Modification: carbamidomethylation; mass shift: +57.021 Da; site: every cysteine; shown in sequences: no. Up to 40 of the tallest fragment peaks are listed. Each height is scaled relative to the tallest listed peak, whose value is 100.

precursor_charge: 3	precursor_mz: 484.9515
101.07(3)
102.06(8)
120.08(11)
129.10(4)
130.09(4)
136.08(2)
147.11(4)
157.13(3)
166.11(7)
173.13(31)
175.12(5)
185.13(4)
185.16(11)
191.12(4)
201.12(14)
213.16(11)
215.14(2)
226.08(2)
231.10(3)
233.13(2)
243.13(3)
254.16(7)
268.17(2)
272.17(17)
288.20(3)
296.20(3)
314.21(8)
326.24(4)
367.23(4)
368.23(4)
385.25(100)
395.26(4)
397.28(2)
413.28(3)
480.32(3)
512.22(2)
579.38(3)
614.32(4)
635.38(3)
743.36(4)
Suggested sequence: TVLVLALENDPRL - 99%
Modifications: none; Molecular formula: C65H113N17O20; Theoretical neutral mass: 1451.8348 Da; Cleavages seen: 7 of 12; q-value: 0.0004; From protein: 1,4-alpha-glucan-branching enzyme (DASC09_010600, A0AAV5QH05); Protein positions: 693-705; Residues whose order the peaks leave open: T1-V2, L5-L7, N9-D10, R12-L13
Fragment assignments:
mz,ion
102.06,Imm-E
157.13,int(LA-CO)
173.13,a2
185.13,int(LA)
185.16,int(VL-CO)
201.12,b2
213.16,int(VL)
215.14,int(LE-CO)
243.13,int(LE)
254.16,int(PR)
288.20,y2
296.20,b3-H2O
314.21,b3
326.24,int(LVL)
368.23,y3-NH3
385.25,y3
395.26,b4-H2O
397.28,int(LVLA)
413.28,b4
579.38,b6-H2O
614.32,y5
743.36,y6

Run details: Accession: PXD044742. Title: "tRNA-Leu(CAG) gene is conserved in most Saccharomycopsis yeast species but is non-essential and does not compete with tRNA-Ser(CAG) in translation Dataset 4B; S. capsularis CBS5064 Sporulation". Sample organism: Saccharomycopsis capsularis. Sample details: strain: CBS 5064; material: cells; treatment: sporulation conditions; medium: YM agar; time: 24 days at 25 °C. Protease: trypsin. Data were collected on Q Exactive. These are deconvoluted peaks, so an ion of higher charge, the precursor included, can appear at its 1+ m/z.